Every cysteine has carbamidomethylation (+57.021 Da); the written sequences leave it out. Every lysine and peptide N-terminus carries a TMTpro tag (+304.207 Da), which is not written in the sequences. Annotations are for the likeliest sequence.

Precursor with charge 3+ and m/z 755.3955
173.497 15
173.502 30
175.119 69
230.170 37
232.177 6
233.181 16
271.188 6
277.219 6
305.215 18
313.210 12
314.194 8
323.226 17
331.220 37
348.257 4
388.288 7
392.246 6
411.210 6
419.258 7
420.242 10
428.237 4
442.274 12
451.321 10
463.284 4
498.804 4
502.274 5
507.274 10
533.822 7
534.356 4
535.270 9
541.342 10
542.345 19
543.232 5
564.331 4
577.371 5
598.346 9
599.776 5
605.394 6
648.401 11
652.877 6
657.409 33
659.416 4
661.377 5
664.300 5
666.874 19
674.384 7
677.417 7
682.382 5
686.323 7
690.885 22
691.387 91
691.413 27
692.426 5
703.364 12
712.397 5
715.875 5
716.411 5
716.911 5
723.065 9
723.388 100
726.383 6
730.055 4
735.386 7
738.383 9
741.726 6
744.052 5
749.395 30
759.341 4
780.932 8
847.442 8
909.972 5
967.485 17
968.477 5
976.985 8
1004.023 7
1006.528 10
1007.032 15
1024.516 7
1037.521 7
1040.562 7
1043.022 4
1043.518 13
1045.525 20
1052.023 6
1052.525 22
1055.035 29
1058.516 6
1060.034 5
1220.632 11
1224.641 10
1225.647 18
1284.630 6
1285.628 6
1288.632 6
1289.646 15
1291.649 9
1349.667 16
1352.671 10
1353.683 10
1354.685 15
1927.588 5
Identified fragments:
* 175.119 = y(1)+
* 331.220 = y(2)+
* 749.395 = prec-H2O+++
* 666.874 = b(6)++
* 305.215 = intact tag
* 967.485 = b(11)++
* 313.210 = y(2)-H2O+
* 598.346 = b(5)++
* 780.932 = b(8)++
* 314.194 = y(2)-NH3+
* 533.822 = b(4)++
* 686.323 = y(5)-H2O+
* 909.972 = b(10)++
* 716.911 = b(7)++ M+1
* 599.776 = y(9)++
* 716.411 = b(7)++
* 664.300 = y(10)++
* 428.237 = y(3)-H2O+
Possible identities:
* KAEEEHVEEEDRR (99%)
Modified residues: only the fixed ones; Chemical formula: C82[13C]14H156N24[15N]4O34; Theoretical neutral mass: 2263.1690 Da; Error: -1.9 ppm; Matched intensity: 21%; Bond coverage: 9 of 12; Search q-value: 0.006

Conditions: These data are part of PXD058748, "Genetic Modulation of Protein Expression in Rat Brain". Organism of origin: Rattus norvegicus. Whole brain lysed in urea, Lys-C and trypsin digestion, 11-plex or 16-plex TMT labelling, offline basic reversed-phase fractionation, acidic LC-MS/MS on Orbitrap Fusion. Recorded for this sample: material: whole brain. Enzyme: trypsin. Which instrument and fragmentation? Orbitrap Fusion and HCD.